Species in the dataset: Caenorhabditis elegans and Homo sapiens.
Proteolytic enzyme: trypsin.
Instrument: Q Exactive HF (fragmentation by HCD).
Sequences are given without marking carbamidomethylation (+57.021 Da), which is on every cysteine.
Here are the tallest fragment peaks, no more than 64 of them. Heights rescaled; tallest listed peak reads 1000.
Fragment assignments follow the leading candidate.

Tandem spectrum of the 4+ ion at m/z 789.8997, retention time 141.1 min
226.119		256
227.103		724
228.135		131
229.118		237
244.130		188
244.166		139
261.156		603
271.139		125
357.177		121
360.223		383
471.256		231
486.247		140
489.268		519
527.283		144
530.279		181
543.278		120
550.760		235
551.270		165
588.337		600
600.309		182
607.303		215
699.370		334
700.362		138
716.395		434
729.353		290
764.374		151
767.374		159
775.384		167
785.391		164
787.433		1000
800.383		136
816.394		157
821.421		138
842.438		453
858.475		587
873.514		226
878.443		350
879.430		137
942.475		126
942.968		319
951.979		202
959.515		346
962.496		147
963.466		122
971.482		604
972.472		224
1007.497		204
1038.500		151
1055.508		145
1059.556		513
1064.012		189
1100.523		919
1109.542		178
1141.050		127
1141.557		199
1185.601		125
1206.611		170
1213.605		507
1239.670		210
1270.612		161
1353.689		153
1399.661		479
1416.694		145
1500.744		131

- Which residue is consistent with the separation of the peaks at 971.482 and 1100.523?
  The match is glutamate (E): gap 129.041, residue mass 129.043.

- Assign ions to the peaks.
  y7 at 787.433 | b9 at 1100.523 | b8 at 971.482 | y2 at 261.156 | y5 at 588.337 | y8 at 858.475 | y4 at 489.268 | b10 at 1213.605 | b12 at 1399.661 | b7 at 842.438 | y6 at 716.395 | y3 at 360.223 | b15++ at 878.443 | y9 at 959.515 | y6-NH3 at 699.370 | b16++ at 942.968 | b6 at 729.353 | internal DL at 229.118 | b9++ at 550.760 | y4-H2O at 471.256 | y19++ at 972.472 | b10++ at 607.303 | b21-NH3++ at 1141.557 | b19++ at 1064.012 | y2-NH3 at 244.130 | b5 at 600.309 | parent-H2O++++ at 785.391 | b11 at 1270.612 | b13++ at 764.374 | b19-NH3++ at 1055.508 | b8++ at 486.247 | internal QV at 228.135 | b21-H2O++ at 1141.050 | y9-NH3 at 942.475 | internal AAQ at 271.139 | internal DLQ at 357.177

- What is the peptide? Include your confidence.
  SDLQRELEELGEKLDEQGGATAAQVEVNK
Conf.: 0.99

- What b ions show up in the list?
  b5, b6, b7, b8, b9, b10, b11, b12, b13, b15, b16 and b19.

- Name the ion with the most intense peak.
  The ion at m/z 787.433 is y7, corresponding to the last 7 residues (AQVEVNK), charge 1+.